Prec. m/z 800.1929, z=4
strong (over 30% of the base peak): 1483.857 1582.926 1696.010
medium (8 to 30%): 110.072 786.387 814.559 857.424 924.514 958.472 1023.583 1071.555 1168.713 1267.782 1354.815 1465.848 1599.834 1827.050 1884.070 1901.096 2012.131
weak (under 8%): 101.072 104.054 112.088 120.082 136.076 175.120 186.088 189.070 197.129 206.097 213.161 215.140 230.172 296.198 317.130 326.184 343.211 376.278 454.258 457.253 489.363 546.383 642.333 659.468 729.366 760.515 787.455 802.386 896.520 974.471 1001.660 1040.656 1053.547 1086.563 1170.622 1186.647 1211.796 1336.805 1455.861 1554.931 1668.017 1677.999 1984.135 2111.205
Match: (+229.16)-AGVK(+229.16)PEQVSEVIM(+15.99)GQVLTAGSGQNPAR, 99%
Mods: a TMT 6/10/11-plex tag on the N-terminus, a TMT 6/10/11-plex tag on K4 and oxidation on M13 | Molecular formula: C131[13C]8H235N37[15N]2O44S | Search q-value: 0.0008 | Protein: Acetyl-CoA acetyltransferase (phaA, P14611)
Peak annotations:
immonium Q: 101.072
immonium M: 104.054
immonium R-NH3: 112.088
y(1): 175.120
internal GQ: 186.088
internal LT-H2O: 197.129
internal VI: 213.161
internal LT: 215.140
tag ion: 230.172
y(3)-NH3: 326.184
y(3): 343.211
y(4): 457.253
y(6): 642.333
y(7): 729.366
y(8): 786.387
b(4): 814.559
y(9): 857.424
y(10): 958.472
b(6): 1040.656
y(11)-H2O: 1053.547
y(11): 1071.555
b(7): 1168.713
y(12): 1170.622
b(8): 1267.782
b(9)-H2O: 1336.805
b(9): 1354.815
a(10): 1455.861
b(10)-H2O: 1465.848
b(10): 1483.857
a(11): 1554.931
b(11): 1582.926
a(12): 1668.017
b(12)-H2O: 1677.999
b(12): 1696.010

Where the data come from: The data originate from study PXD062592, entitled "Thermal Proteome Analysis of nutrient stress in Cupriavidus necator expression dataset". The sample derives from Cupriavidus necator H16. Experimental condition: strain: H16; material: cells. Digest: trypsin. Instrument used: Q Exactive. Peaks come from MaxQuant's processed lists, in which most multiply charged fragments are given as 1+.